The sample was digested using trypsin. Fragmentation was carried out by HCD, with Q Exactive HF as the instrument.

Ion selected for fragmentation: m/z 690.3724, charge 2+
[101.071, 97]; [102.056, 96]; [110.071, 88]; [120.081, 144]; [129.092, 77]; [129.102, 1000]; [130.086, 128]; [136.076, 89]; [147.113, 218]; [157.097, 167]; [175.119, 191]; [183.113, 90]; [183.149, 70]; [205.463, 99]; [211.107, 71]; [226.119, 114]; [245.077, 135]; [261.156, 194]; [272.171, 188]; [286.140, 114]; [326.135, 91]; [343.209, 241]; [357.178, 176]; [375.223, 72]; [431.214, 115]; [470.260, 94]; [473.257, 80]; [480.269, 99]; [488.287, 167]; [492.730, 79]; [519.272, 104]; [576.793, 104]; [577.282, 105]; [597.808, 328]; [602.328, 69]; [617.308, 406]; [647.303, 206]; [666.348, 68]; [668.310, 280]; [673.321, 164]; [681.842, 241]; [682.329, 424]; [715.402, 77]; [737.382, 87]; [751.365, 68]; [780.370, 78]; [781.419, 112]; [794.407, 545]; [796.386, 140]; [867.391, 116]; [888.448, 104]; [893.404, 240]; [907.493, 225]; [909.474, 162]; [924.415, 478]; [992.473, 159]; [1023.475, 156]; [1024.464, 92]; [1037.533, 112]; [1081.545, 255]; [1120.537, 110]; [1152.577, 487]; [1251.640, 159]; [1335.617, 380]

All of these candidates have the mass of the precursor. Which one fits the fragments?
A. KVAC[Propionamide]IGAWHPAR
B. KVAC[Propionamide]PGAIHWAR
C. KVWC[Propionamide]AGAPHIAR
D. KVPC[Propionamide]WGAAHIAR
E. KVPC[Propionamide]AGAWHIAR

The answer is A. b and y ions matched in the spectrum: 14 for A, 7 for B, 4 for C, 4 for D and 4 for E.

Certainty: probable, 90%
Peak assignments:
| m/z | ion |
|---|---|
| 110.071 | imm H |
| 175.119 | y1 |
| 343.209 | y3 |
| 473.257 | b4 |
| 480.269 | y4 |
| 519.272 | b9^2 |
| 576.793 | y10^2 |
| 666.348 | y5 |
| 737.382 | y6 |
| 794.407 | y7 |
| 907.493 | y8 |
| 1037.533 | b9 |
| 1081.545 | y9 |
| 1152.577 | y10 |
| 1251.640 | y11 |